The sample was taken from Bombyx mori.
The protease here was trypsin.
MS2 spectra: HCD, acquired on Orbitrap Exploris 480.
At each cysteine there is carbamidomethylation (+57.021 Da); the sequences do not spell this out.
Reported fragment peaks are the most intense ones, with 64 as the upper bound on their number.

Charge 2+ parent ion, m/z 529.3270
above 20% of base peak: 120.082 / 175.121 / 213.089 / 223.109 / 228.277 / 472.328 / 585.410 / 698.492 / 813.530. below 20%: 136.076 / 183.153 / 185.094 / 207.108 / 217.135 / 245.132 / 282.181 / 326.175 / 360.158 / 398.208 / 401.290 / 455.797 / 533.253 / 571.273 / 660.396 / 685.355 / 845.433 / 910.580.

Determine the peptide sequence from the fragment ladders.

The 2+ precursor at m/z 529.3270 corresponds to a neutral mass of 1056.639 Da.

y ladder as read from the C-terminus, with water plus a proton (19.018) as the base:
y1 175.121: +156.103 = R
y3 401.290: +226.169 = maybe L/I + L/I
y4 472.328: +71.038 = A
y5 585.410: +113.082 = L/I
y6 698.492: +113.082 = L/I
y7 813.530: +115.038 = D
y8 910.580: +97.050 = P
Last y ion to whole peptide (MH+): 147.07 = F

b series, reading in from the N-terminus, initial value a proton (1.007):
b2 245.132: +244.125 = tentatively F + P, or L/I + M, order unknown
b3 360.158: +115.026 = D

Combined: FPDLLA<gap 226.169>R. These steps give only the mass of each gap. I and L are not distinguished.

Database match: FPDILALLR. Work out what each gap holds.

Gap 226.169 -> LL (226.168)
Peptide mass: 1056.633 Da (calculated).

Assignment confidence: 99%
Fragment annotation:
- 175.121: y1
- 401.290: y3
- 472.328: y4
- 585.410: y5
- 698.492: y6
- 813.530: y7
- 910.580: y8
- 455.797: y8(2+)
- 245.132: b2
- 360.158: b3
- 217.135: a2
- 185.094: PD-CO internal
- 213.089: PD internal
- 326.175: PDI internal
- 120.082: immonium F